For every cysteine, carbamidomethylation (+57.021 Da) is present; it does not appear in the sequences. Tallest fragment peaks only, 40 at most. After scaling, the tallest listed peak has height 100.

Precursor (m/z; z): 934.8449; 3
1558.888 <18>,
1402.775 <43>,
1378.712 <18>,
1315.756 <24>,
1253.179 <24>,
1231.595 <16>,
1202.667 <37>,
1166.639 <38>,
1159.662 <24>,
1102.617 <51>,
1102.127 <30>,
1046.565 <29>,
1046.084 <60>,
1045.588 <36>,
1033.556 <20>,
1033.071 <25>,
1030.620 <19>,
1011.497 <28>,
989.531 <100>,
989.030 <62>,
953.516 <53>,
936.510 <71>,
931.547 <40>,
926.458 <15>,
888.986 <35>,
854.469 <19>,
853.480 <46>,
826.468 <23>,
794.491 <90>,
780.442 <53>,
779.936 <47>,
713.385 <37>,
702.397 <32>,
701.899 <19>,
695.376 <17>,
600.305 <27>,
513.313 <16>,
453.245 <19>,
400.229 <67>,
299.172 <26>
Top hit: AVQTAELLAEAFGVSGVEVHPALLPQR
Confidence: 0.99
Modified residues: none; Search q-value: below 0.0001; Order not shown by the fragments: A1-Q3, T4-A5, G13-V14, G16-V17, P21-L23, P25-R27
Peak identities: 299.172 b3, 400.229 y3, 453.245 b5-18, 513.313 y4, 600.305 b6, 695.376 b7-18, 701.899 y13(2+), 702.397 y13(2+) 13C, 713.385 b7, 779.936 y15(2+), 780.442 y15(2+) 13C, 794.491 y7, 826.468 b8, 853.480 y16(2+), 888.986 y17(2+), 931.547 y8, 953.516 y18(2+), 989.030 y19(2+), 989.531 y19(2+) 13C, 1030.620 y9, 1045.588 y20(2+), 1046.084 y20(2+) 13C, 1102.127 y21(2+), 1159.662 y10, 1166.639 y22(2+), 1315.756 y12, 1402.775 y13, 1558.888 y15

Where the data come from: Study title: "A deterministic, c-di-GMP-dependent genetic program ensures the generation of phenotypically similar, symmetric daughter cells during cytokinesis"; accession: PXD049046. The material is from Myxococcus xanthus. The sample: material: cells; treatment: biotin 100 µM and cephalexin 35 µg/ml; time: 4 h; medium: 1% CTT liquid medium; extract: streptavidin enrichment of biotinylated proteins, on-bead tryptic digest. Proteins were digested with trypsin. Spectra from Orbitrap Exploris 480, fragmentation method HCD.